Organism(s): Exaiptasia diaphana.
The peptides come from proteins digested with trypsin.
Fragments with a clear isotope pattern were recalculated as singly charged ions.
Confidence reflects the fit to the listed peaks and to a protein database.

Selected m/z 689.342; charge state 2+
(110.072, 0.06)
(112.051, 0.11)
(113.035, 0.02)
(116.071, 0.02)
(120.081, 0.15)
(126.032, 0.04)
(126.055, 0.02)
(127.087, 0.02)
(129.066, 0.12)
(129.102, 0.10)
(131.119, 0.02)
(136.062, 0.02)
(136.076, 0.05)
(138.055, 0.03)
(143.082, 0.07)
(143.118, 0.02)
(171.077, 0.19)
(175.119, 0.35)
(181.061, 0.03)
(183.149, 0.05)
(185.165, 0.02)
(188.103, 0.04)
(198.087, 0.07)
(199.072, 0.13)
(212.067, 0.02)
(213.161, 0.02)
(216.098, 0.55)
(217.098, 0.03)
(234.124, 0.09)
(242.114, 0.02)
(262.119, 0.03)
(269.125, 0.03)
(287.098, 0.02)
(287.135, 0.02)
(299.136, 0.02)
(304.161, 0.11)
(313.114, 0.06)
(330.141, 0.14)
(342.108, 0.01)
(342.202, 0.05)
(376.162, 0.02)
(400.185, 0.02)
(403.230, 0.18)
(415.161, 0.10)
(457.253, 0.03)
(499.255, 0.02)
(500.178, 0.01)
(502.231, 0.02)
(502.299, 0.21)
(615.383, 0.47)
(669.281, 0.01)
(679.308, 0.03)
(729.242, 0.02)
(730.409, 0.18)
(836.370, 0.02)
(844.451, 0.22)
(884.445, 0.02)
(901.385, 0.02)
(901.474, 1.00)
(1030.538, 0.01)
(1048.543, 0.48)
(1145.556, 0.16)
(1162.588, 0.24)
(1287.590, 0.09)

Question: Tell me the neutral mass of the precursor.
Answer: From (m/z − 1.00728) × 2 we get 1376.669 Da.

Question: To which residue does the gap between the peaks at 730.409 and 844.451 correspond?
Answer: The residue mass of asparagine (N) is 114.043, which matches the gap of 114.042.

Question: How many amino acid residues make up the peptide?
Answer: The peptide is 12 residues long.

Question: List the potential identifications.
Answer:
- TNNFGNDIVVER | very high

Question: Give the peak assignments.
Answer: 120.081 = immonium F, 175.119 = y1, 185.165 = internal IV-28, 188.103 = a2, 198.087 = b2-18, 199.072 = b2-17, 213.161 = internal IV, 216.098 = b2, 234.124 = internal NF-28, 262.119 = internal NF, 287.098 = internal GND, 287.135 = y2-17, 304.161 = y2, 313.114 = b3-17, 330.141 = b3, 376.162 = internal NNF, 400.185 = internal GNDI, 403.230 = y3, 502.299 = y4, 615.383 = y5, 730.409 = y6, 844.451 = y7, 884.445 = y8-17, 901.474 = y8, 1030.538 = y9-18, 1048.543 = y9, 1145.556 = y10-17, 1162.588 = y10

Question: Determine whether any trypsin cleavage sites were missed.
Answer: Missed sites: 0.

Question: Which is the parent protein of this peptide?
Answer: Large ribosomal subunit protein eL22 (A0A913Y2Q4), residues 50 to 61.

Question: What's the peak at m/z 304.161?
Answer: The ion y2 accounts for m/z 304.161: the last 2 residues (ER), charge 1+.